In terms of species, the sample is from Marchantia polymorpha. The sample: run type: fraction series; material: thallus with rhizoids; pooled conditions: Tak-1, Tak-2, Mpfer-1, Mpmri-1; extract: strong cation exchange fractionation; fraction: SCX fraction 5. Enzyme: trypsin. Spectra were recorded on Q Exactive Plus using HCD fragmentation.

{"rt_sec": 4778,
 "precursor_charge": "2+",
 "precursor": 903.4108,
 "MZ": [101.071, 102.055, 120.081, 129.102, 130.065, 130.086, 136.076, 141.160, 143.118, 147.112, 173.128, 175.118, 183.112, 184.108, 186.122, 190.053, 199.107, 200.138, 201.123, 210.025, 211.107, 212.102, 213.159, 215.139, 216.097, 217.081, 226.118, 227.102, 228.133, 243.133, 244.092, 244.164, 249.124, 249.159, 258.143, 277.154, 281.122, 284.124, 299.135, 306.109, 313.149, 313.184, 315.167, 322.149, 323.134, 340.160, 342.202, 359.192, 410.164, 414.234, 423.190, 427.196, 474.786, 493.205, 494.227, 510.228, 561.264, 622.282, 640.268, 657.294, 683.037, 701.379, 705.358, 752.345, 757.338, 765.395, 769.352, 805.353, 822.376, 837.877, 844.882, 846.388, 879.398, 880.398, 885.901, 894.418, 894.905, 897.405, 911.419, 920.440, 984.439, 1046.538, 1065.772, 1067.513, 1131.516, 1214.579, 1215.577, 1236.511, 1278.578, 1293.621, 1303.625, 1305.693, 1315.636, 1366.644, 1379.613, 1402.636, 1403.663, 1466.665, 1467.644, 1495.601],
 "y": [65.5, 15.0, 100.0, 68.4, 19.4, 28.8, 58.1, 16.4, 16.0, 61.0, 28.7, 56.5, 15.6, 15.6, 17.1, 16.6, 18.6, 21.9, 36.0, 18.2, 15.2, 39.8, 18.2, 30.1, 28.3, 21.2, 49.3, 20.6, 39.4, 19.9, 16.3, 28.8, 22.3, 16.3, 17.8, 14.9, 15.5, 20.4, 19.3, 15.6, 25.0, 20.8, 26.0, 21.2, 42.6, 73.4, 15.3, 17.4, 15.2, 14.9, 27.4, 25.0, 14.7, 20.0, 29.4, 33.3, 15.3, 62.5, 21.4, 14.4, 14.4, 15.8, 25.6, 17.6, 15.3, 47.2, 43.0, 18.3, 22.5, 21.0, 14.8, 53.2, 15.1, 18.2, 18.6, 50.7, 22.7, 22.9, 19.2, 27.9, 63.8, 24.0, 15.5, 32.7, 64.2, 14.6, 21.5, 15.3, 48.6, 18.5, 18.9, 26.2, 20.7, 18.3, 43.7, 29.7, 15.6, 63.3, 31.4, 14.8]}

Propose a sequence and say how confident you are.
1) NPQSTFFSQFGAAM[+15.9949]EK	near certain

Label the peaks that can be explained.
y1 = 147.112 | y3 = 423.190 | y4 = 494.227 | y6 = 622.282 | y7 = 769.352 | y8 = 897.405 | y9 = 984.439 | y10 = 1131.516 | y11 = 1278.578 | y12 = 1379.613 | y13 = 1466.665 | y15^2 = 846.388 | b2 = 212.102 | b3 = 340.160 | b4 = 427.196 | b7 = 822.376 | y1-H2O = 129.102 | y1-NH3 = 130.086 | y2-H2O = 258.143 | y3-CH4SO = 359.192 | y7-CH4SO = 705.358 | y8-H2O = 879.398 | y9-CH4SO = 920.440 | y10-CH4SO = 1067.513 | y11-CH4SO = 1214.579 | y12-CH4SO = 1315.636 | y15-NH3^2 = 837.877 | b3-H2O = 322.149 | b3-NH3 = 323.134 | b4-NH3 = 410.164 | b5-H2O = 510.228 | b6-H2O = 657.294 | b7-NH3 = 805.353 | a2 = 184.108 | p-NH3^2 = 894.905 | internal QS = 216.097 | internal PQ = 226.118 | internal TF = 249.124 | internal PQS = 313.149 | internal PQSTF = 561.264 | Q immonium = 101.071 | E immonium = 102.055 | F immonium = 120.081 | y11-CH4SO 13C = 1215.577